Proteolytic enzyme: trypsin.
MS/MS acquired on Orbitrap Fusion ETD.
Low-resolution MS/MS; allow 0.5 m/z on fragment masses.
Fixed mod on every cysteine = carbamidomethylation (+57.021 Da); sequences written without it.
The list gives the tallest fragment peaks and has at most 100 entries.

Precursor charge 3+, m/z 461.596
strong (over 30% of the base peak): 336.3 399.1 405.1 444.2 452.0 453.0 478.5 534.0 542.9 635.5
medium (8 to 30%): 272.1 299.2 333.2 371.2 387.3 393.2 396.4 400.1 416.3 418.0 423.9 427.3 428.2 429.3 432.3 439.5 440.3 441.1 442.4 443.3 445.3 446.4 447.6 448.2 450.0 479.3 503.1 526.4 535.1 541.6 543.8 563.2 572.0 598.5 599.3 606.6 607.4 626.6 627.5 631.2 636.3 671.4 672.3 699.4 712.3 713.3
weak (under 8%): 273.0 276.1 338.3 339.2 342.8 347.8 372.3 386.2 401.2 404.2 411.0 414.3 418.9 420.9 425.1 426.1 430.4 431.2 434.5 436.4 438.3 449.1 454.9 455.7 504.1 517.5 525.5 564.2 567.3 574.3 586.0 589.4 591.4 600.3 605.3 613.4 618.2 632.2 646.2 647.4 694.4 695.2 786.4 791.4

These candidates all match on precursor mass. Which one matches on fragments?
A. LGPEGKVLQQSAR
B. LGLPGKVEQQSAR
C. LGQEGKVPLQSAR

C, LGQEGKVPLQSAR.

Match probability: 0.99
Annotation:
299.2,b3
333.2,y3
336.3,y6^2
405.1,b8^2 or y11^3
428.2,b4
450.0,y8^2
478.5,y9^2
542.9,y10^2
574.3,y5
613.4,b6
635.5,y12^2
671.4,y6
672.3,y6 13C
712.3,b7
713.3,b7 13C